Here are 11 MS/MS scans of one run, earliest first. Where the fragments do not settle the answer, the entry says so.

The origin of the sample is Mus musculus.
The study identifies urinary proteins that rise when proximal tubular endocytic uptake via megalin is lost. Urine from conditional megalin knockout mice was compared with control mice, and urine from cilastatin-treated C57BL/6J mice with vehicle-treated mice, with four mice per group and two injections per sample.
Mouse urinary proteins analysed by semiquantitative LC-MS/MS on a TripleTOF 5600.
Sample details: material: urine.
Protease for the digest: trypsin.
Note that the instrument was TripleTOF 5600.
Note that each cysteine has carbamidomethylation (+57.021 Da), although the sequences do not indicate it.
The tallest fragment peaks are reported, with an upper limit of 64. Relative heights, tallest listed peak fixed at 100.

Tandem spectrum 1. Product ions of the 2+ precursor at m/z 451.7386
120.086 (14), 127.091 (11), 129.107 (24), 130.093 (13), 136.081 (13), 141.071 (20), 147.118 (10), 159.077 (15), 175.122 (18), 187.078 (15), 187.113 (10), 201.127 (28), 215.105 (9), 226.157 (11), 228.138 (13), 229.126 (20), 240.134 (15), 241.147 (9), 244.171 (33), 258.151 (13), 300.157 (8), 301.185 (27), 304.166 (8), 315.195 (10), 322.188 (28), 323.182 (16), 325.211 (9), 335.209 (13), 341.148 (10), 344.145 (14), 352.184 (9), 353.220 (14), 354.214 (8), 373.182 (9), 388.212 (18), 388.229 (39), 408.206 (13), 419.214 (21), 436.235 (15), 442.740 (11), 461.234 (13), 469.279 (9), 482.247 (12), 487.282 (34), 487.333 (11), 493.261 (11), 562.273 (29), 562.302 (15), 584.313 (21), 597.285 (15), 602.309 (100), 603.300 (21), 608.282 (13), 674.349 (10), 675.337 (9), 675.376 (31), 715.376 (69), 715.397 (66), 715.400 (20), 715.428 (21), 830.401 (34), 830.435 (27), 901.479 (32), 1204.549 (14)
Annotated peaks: nothing assigned
Candidate: no peptide assigned
Precursor neutral mass: 901.463 Da

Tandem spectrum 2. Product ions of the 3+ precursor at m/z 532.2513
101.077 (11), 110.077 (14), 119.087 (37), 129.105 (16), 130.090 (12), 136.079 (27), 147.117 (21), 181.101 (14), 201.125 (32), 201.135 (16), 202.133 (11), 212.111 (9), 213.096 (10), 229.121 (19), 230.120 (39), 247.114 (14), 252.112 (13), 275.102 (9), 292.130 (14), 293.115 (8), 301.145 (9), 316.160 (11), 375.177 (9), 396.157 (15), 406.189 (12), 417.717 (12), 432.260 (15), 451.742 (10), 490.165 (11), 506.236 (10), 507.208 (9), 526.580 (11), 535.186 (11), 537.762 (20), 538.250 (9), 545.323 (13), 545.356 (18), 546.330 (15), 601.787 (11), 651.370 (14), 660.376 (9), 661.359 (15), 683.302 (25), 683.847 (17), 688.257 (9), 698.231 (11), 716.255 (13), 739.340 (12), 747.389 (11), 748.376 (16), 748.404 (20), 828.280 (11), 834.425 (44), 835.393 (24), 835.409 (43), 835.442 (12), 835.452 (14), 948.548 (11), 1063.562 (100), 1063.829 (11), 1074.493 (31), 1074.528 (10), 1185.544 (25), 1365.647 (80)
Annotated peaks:
y5+	651.370
y7++	451.742
y9+	1074.528
y9++	537.762
y10++	601.787
y11+	1365.647
y10-NH3+	1185.544
precursor-NH3+++	526.580
Candidate: TQYQGDNHYELVK
Chance of being right: 80%
Precursor neutral mass: 1593.732 Da

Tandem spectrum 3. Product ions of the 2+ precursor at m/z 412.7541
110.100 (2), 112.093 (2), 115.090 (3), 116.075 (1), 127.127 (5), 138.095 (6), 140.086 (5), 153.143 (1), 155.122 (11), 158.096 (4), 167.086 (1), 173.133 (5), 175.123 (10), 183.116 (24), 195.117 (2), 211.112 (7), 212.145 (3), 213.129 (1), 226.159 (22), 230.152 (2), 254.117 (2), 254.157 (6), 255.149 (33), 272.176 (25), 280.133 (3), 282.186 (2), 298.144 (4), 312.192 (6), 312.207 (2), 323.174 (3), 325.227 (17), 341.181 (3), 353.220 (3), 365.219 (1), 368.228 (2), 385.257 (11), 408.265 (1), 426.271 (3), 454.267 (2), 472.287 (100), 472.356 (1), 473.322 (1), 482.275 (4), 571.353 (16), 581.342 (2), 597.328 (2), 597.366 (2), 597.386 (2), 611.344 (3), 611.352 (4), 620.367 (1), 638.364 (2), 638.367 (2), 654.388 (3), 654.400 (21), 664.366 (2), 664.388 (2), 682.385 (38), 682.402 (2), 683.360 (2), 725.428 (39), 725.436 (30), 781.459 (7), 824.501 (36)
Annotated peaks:
y2+	272.176
y3+	385.257
y6+	725.436
y2-NH3+	255.149
y3-NH3+	368.228
y5-NH3+	611.352
Candidate: VPSRLPR
Chance of being right: 30%
Precursor neutral mass: 823.494 Da

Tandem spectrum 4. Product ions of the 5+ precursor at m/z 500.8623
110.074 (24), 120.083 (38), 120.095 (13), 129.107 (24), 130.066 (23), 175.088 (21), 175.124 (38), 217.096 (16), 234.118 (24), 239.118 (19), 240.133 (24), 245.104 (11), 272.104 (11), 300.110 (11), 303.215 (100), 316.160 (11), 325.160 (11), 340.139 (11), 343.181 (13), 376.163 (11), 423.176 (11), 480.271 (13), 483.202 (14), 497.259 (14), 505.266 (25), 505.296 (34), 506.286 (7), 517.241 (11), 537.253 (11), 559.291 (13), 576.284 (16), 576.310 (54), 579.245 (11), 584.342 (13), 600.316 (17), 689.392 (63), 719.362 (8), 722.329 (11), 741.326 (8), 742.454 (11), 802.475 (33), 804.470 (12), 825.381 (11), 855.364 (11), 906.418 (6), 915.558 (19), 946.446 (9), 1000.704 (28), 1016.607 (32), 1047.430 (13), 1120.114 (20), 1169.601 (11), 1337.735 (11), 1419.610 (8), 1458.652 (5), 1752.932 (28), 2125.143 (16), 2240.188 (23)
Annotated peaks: nothing assigned
Candidate: unassigned
Precursor neutral mass: 2499.275 Da

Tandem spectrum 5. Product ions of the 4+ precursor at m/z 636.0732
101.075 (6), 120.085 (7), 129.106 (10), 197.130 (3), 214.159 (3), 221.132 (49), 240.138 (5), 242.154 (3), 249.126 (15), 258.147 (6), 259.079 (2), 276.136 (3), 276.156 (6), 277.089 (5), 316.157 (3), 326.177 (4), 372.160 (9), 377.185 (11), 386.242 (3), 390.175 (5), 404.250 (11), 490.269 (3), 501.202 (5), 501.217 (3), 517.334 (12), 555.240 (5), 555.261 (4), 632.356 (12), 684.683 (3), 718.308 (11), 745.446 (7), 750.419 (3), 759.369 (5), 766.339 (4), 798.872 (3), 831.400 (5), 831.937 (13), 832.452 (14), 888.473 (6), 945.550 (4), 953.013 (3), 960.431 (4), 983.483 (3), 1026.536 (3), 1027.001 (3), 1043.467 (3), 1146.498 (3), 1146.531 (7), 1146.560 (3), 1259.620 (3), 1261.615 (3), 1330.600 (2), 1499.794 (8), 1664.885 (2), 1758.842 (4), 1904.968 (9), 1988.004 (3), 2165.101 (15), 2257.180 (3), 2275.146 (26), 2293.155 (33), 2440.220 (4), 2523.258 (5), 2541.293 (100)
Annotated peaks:
y2+	276.156
y3+	404.250
y4+	517.334
y5+	632.356
y6+	745.446
y8+	945.550
y13+	1499.794
y13++	750.419
y14++	831.937
y15++	888.473
y16+	1904.968
y16++	953.013
y17++	1026.536
y17+++	684.683
y18+	2165.101
y19+	2293.155
y20+	2440.220
b2+	249.126
b3+	377.185
b4+	490.269
b6+	766.339
b13++	798.872
y2-H2O+	258.147
y3-H2O+	386.242
y19-H2O+	2275.146
a2+	221.132
precursor+	2541.293
FQ internal	276.136
Candidate: TFQLM[+15.9949]ELYGREPDLSLDIKEK
Chance of being right: 99%
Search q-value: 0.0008 | From protein: Major urinary protein 3 (Mup3, P04939) | Precursor neutral mass: 2540.264 Da

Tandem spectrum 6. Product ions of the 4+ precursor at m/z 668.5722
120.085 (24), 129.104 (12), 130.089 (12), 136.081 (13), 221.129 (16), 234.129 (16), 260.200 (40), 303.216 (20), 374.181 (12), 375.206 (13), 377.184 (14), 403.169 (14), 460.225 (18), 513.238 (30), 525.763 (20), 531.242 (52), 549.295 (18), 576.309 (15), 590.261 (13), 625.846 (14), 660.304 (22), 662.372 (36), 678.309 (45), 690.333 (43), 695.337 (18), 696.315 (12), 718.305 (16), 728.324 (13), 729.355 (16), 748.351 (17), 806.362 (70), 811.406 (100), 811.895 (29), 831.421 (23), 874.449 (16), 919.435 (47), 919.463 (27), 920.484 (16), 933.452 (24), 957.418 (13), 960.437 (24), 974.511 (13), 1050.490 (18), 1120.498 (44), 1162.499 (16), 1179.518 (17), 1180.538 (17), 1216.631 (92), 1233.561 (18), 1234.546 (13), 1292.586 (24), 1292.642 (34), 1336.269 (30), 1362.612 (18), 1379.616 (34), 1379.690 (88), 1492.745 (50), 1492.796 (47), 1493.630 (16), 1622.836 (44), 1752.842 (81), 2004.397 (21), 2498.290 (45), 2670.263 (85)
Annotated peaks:
y2+	260.200
y5+	549.295
y6+	662.372
y8+	874.449
y11+	1216.631
y12+	1379.690
y12++	690.333
y13+	1492.745
y14++	811.406
y15+	1752.842
y16++	933.452
b5+	531.242
b6+	678.309
b7+	806.362
b8+	919.463
b8++	460.225
b9+	1050.490
b10+	1179.518
b10++	590.261
b11+	1292.642
b5-H2O+	513.238
b6-H2O+	660.304
b10-NH3+	1162.499
b13-NH3++	748.351
TFQ internal	377.184
Candidate: KDGETFQLMELYGREPDLSSDIK
Chance of being right: 99%
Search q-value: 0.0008 | From protein: Major urinary protein 20 (Mup20, Q5FW60) | Precursor neutral mass: 2670.260 Da

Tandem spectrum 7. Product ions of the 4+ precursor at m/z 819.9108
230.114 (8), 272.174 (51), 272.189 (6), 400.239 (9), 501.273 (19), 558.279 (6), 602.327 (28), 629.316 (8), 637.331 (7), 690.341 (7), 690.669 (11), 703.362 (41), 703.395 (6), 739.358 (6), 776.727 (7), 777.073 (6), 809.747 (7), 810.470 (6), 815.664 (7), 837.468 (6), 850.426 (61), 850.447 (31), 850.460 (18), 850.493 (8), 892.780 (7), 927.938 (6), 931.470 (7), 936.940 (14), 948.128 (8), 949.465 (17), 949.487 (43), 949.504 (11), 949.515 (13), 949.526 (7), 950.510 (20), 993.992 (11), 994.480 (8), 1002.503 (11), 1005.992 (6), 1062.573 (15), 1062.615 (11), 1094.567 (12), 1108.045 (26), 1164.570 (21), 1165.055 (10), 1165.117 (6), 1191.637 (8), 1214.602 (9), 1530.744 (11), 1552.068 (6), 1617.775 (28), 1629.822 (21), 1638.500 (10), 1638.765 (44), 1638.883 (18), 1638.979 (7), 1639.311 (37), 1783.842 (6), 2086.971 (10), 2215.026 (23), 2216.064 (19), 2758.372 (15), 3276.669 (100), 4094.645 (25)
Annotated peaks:
y2+	272.174
y4+	501.273
y5+	602.327
y6+	703.362
y7+	850.447
y8+	949.515
y9+	1062.615
b10+	1094.567
b14+	1530.744
b15+	1617.775
b18++	936.940
b21++	1108.045
b22++	1164.570
b22+++	776.727
b23+++	809.747
b28+++	1002.503
b17-H2O+	1783.842
b18-H2O++	927.938
b26-H2O+	2758.372
precursor-NH3++++	815.664
precursor+	3276.669
Candidate: LSKEEHITGVEGSYSPSALTQIVFTTTQPR
Chance of being right: 90%
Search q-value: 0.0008 | From protein: Demilune cell and parotid protein 3 (Dcpp3, L7N259) | Precursor neutral mass: 3275.614 Da

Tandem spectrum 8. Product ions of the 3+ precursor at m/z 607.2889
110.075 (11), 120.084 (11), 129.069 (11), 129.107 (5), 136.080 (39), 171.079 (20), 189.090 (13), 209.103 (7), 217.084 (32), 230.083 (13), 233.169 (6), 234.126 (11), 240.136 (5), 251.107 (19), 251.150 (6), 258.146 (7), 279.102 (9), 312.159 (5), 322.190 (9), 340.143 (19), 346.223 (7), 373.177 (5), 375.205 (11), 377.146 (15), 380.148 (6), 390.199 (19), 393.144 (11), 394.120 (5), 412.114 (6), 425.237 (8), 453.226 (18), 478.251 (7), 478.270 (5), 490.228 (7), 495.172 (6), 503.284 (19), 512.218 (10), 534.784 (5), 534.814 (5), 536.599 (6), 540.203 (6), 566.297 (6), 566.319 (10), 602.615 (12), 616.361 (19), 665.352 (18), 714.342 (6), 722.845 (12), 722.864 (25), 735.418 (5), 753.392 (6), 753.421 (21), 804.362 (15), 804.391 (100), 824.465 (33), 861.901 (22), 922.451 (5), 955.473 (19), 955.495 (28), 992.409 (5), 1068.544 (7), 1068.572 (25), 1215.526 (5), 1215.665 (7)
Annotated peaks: nothing assigned
Candidate: no reliable match
Precursor neutral mass: 1818.845 Da

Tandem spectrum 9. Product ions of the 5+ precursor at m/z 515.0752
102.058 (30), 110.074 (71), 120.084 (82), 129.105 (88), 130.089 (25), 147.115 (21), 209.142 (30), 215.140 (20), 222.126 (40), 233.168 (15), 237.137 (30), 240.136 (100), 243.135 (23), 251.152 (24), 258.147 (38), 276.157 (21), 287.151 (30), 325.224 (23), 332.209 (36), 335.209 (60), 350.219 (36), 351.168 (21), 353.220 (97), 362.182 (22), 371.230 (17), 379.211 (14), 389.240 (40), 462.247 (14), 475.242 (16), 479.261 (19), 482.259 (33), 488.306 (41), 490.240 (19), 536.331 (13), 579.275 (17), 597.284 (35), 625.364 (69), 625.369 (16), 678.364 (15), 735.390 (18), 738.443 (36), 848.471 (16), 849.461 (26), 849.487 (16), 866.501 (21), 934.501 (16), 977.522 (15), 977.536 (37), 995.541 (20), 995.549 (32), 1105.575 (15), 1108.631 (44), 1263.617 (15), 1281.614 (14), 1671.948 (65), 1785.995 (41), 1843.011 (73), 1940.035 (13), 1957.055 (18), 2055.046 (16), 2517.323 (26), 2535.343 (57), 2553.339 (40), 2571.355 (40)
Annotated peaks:
y1+	147.115
y2+	276.157
y3+	389.240
y4+	488.306
y5+	625.369
y6+	738.443
y7+	866.501
y8+	995.549
y9+	1108.631
y13+	1671.948
y14+	1785.995
y15+	1843.011
y16+	1957.055
b2+	258.147
b3+	371.230
y1-NH3+	130.089
y7-NH3+	849.487
y8-H2O+	977.536
y16-NH3+	1940.035
y17-NH3+	2055.046
b2-H2O+	240.136
b3-H2O+	353.220
b4-H2O+	482.259
b5-H2O+	597.284
precursor+	2571.355
IE-CO internal	215.140
IE internal	243.135
IH internal	251.152
IHV internal	350.219
QIH internal	379.211
GNFR internal	475.242
HVLE internal	479.261
imm(H)	110.074
Candidate: EKIEDNGNFRLFLEQIHVLEK
Chance of being right: 99%
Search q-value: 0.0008 | Precursor neutral mass: 2570.340 Da

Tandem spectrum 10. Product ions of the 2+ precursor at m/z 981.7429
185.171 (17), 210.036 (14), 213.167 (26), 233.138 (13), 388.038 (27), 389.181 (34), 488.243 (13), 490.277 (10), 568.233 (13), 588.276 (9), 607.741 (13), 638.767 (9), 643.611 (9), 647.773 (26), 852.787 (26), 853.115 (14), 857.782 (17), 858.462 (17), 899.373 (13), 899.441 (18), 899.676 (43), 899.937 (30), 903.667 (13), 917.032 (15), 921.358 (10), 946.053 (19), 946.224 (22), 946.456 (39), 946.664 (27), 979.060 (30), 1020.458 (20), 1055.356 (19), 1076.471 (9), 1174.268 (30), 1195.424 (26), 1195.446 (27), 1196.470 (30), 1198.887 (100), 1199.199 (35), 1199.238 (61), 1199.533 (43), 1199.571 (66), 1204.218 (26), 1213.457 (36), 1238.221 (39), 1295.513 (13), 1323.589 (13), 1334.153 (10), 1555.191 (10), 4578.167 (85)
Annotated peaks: nothing assigned
Candidate: unknown
Precursor neutral mass: 1961.471 Da

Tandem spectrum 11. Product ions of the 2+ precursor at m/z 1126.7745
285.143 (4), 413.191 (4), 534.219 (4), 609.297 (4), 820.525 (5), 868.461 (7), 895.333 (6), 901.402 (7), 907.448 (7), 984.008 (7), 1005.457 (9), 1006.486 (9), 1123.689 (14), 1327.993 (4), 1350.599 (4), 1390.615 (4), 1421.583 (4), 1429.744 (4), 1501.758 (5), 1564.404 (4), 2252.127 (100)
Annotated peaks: nothing assigned
Candidate: no reliable match
Precursor neutral mass: 2251.534 Da